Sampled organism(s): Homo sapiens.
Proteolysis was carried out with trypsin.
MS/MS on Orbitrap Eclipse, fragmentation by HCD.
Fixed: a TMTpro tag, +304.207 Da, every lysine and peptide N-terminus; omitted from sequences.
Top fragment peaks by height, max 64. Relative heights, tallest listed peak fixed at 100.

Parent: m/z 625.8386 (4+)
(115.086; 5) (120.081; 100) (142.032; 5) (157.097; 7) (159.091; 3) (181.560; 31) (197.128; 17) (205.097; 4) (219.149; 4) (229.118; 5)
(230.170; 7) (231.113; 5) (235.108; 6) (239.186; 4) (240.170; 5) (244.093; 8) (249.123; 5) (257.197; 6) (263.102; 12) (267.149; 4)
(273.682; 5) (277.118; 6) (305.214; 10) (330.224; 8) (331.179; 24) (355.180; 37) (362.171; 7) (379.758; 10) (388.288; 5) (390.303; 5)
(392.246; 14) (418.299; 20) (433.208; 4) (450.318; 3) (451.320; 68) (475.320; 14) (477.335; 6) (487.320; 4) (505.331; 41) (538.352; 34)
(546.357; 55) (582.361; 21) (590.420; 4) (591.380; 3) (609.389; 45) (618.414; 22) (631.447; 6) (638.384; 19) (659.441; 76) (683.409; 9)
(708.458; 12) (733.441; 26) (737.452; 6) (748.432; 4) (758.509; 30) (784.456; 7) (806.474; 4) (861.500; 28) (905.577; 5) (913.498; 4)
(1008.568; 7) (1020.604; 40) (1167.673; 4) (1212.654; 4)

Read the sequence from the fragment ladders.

Neutral precursor mass: 2499.325 Da, from m/z 625.8386 at charge 4+.

From a start of water plus a proton (19.018), the y ions read from the C-terminal end:
y1 451.320: +432.302 = K(+304.21)
y2 582.361: +131.041 = M
y3 683.409: +101.048 = T
y4 784.456: +101.047 = T
y5 913.498: +129.042 = E
From the last y ion to the intact peptide (MH+): 1586.83 = a gap (residues unknown)

b series from the N-terminal end, starting value H+ (1.007):
b1 392.246: +391.239 = S with the terminal +304.21
b2 505.331: +113.085 = L/I
b3 618.414: +113.083 = L/I
b4 733.441: +115.027 = D
b5 861.500: +128.059 = Q
b6 1008.568: +147.068 = F
b8 1212.654: +204.086 = perhaps F + G (order unknown)

The complement of y 913.498 lies 375.19 from b 1212.654: a gap (residues unknown)

Combined: SLLDQF[204.086 Da][375.19 Da]ETTMK. These steps give only the mass of each gap. L is written for L/I.

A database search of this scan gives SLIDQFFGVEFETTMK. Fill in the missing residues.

FG accounts for the 204.086 gap (calc. 204.090).
VEF accounts for the 375.19 gap (calc. 375.179).
Whole peptide: calculated 2499.322 Da, measured 2499.325.

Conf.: 0.99
Fragment annotation:
120.081  immonium F
305.214  intact tag
392.246  b1
433.208  int FGVE
451.320  y1
477.335  a2
487.320  b2-H2O
505.331  b2
582.361  y2
590.420  a3
618.414  b3
683.409  y3
733.441  b4
784.456  y4
861.500  b5
913.498  y5
1008.568  b6
1212.654  b8